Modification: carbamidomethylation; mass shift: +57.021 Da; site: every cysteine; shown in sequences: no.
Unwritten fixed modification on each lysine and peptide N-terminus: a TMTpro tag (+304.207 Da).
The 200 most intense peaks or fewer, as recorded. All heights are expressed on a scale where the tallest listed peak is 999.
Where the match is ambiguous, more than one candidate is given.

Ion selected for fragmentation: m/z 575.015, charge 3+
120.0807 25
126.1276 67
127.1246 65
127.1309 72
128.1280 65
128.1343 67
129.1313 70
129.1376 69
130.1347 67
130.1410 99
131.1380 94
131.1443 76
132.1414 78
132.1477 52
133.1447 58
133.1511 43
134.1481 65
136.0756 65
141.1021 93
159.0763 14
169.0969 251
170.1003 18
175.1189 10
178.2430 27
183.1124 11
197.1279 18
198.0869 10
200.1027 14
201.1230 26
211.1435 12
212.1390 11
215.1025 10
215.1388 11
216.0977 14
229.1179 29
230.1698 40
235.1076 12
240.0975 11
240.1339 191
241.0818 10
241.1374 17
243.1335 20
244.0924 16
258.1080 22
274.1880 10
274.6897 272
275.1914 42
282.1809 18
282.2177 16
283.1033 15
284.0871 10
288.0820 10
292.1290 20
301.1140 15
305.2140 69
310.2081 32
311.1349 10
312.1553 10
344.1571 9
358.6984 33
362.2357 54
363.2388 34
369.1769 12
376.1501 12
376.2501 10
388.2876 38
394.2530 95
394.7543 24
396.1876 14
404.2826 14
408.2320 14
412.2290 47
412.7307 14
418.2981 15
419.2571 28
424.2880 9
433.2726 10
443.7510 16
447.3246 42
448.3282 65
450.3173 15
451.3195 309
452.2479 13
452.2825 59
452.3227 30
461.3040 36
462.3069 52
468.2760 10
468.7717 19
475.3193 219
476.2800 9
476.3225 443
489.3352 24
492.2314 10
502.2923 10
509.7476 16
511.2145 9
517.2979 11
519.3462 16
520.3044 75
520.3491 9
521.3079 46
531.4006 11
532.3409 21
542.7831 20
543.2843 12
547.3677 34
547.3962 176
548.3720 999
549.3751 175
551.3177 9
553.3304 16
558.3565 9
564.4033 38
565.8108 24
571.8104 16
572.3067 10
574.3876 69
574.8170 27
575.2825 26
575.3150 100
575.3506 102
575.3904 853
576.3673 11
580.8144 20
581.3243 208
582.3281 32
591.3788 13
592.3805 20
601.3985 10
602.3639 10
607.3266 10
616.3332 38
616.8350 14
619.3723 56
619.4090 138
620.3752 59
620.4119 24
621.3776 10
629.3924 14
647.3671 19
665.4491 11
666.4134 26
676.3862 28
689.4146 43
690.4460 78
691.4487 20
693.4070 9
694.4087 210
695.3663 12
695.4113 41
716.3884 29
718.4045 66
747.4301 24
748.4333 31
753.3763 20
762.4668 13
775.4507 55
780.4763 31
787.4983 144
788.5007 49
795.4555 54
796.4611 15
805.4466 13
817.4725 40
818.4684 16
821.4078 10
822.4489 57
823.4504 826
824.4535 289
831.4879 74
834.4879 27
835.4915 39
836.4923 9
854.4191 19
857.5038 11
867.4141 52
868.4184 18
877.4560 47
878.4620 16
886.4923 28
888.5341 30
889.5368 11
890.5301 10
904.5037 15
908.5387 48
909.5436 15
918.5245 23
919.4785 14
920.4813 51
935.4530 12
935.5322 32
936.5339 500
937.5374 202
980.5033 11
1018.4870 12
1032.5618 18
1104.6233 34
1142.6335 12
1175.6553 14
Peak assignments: y1 451.32, y2 548.37, y2++ 274.69, y3 619.41, y3++ 310.21, y4 690.45, y5 787.50, y5++ 394.25, b1 452.28, b2 581.32, b3 694.41, b4 823.45, b5 936.53, b7 1104.62, b8 1175.66, y3-H2O 601.40, b4-H2O 805.45, b5-H2O 918.52, a1 424.29, a2 553.33, a3 666.41, a4 795.46, a5 908.54, int. PA-CO 141.10, int. PA 169.10, int. LP 211.14, int. EI-CO 215.14, int. PAA 240.13, int. EI 243.13, int. LPA 282.18, F immonium 120.08, tag ion 305.21, reporter 126.13, reporter 127.12, reporter 127.13, reporter 128.13, reporter 128.13, reporter 129.13, reporter 129.14, reporter 130.13, reporter 130.14, reporter 131.14, reporter 131.14, reporter 132.14, reporter 132.15, reporter 133.14, reporter 133.15, reporter 134.15, int. PA 13C 170.10, int. PAA 13C 241.14, y2++ 13C 275.19, y5++ 13C 394.75, y1 13C 452.32, y2 13C 549.38, b2 13C 582.33, y3 13C 620.41, y4 13C 691.45, b3 13C 695.41, y5 13C 788.50, a4 13C 796.46, b4 13C 824.45, a5 13C 909.54, b5 13C 937.54
Sequence: FEIELPAAPK - 99%
Mods: only the fixed ones; Calculated monoisotopic mass: 1722.0213 Da; Taxon: Homo sapiens; Neutral mass: 1722.023 Da; Stretches of unproven order: none

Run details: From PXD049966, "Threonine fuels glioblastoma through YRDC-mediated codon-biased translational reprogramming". This one is from Homo sapiens. Conditions of this sample: strain: GSC456; material: glioblastoma stem cells; health: glioblastoma; fraction: 04. The digest was prepared with trypsin. Data were collected with HCD fragmentation on Orbitrap Fusion Lumos.